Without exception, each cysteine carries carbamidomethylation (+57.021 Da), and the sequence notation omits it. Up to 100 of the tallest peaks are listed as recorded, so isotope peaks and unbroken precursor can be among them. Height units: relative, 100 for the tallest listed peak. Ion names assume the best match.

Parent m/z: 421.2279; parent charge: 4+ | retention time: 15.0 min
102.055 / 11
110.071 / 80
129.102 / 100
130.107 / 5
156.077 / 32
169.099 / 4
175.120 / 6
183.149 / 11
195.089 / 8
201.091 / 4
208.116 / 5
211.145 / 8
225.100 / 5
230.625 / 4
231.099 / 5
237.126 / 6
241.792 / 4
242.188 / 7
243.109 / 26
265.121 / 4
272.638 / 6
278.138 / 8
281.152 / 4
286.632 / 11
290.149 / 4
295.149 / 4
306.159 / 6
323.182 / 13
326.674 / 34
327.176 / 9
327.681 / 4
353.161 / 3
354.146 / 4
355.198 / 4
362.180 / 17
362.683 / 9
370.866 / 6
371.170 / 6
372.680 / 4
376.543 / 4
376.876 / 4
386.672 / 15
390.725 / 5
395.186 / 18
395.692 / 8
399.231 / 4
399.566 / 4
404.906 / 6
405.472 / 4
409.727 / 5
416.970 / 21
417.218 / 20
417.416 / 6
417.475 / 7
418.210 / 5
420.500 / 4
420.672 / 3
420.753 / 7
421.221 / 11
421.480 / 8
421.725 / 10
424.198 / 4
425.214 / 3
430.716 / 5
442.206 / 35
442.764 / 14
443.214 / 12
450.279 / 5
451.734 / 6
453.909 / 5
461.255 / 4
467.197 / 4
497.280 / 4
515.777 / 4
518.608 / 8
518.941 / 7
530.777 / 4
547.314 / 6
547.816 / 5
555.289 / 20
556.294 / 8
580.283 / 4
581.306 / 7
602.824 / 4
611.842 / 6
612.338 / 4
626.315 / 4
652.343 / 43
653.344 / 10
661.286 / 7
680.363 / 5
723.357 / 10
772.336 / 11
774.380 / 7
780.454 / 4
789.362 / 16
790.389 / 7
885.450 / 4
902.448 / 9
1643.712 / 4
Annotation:
mz,ion
156.077,y(1) +H
243.109,y(2) +S
371.170,y(3) +Q
442.206,y(4) +A
555.289,y(5) +L
652.343,y(6) +P
326.674,y(6)^2+
780.454,y(7) +K
390.725,y(7)^2+
547.314,y(10)^2+ +AEI
680.363,y(12)^2+ +HE
453.909,y(12)^3+
518.608,y(14)^3+ +GH
323.182,b(3) +KGH
230.625,b(4)^2+ +H
295.149,b(5)^2+ +E
789.362,b(7) +AE
395.186,b(7)^2+
902.448,b(8) +I
451.734,b(8)^2+
515.777,b(9)^2+ +K
376.543,b(10)^3+ +P
225.100,y(2)-H2O
353.161,y(3)-H2O
354.146,y(3)-NH3
424.198,y(4)-H2O
602.824,y(11)-H2O^2+
169.099,b(2)-NH3
306.159,b(3)-NH3
286.632,b(5)-NH3^2+
772.336,b(7)-NH3
386.672,b(7)-NH3^2+
611.842,b(11)-H2O^2+
416.970,p-NH3^4+
183.149,int PL-CO
195.089,int GH
211.145,int PL
242.188,int IK
443.214,int EAEI
102.055,imm. E
110.071,imm. H
327.176,y(6)^2+ iso1
327.681,y(6)^2+ iso2
376.876,b(10)^3+ iso1
417.218,p-NH3^4+ iso1
518.941,y(14)^3+ iso1
547.816,y(10)^2+ iso1
556.294,y(5) iso1
612.338,b(11)-H2O^2+ iso1
653.344,y(6) iso1
Best match: KGHHEAEIKPLAQSH (prob. 0.90)
Theoretical neutral mass: 1680.8696 Da
Bond coverage: 12 of 14

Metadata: Organism: Homo sapiens. Method used for fragmentation: HCD.